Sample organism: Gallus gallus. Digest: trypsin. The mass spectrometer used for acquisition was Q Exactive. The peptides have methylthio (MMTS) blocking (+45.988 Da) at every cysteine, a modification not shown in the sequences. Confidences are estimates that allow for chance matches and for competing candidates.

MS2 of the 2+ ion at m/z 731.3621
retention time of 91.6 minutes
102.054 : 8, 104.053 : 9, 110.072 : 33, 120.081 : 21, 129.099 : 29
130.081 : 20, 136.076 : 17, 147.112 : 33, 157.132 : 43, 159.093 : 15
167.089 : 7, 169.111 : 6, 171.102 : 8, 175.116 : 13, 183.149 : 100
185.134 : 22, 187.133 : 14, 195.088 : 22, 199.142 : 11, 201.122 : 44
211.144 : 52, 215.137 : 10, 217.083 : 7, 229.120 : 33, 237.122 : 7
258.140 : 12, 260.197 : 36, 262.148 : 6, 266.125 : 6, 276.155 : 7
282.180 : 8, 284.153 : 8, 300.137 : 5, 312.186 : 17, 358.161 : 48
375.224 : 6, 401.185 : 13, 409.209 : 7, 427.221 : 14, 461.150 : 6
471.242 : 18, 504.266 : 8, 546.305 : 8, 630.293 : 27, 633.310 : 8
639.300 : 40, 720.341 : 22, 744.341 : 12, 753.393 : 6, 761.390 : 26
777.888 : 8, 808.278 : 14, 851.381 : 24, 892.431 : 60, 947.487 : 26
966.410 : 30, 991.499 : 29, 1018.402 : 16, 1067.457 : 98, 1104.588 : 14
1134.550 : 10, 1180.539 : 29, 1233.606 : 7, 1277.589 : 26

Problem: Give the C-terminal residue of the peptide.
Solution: It is lysine (K).

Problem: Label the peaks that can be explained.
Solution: {"y1": 147.112, "y2": 260.197, "y3": 375.224, "y4": 504.266, "y5": 633.310, "y6": 720.341, "y7": 851.381, "y8": 966.410, "y9": 1067.457, "y10": 1180.539, "y11": 1277.589, "y11^2+": 639.300, "b3": 282.180, "y11-18^2+": 630.293, "a2": 157.132, "internal PLTD": 427.221, "internal SEED": 461.150, "immonium E": 102.054, "immonium M": 104.053}

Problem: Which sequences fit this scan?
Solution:
1) ALPLTDMSEEDIK	high, 99%
Likely interfering peptide: DIELVMSQANVSR [z=2] - b2 229.120, b3 358.161, b4 471.242, y7 761.390, y8 892.431, y9 991.499, y10 1104.588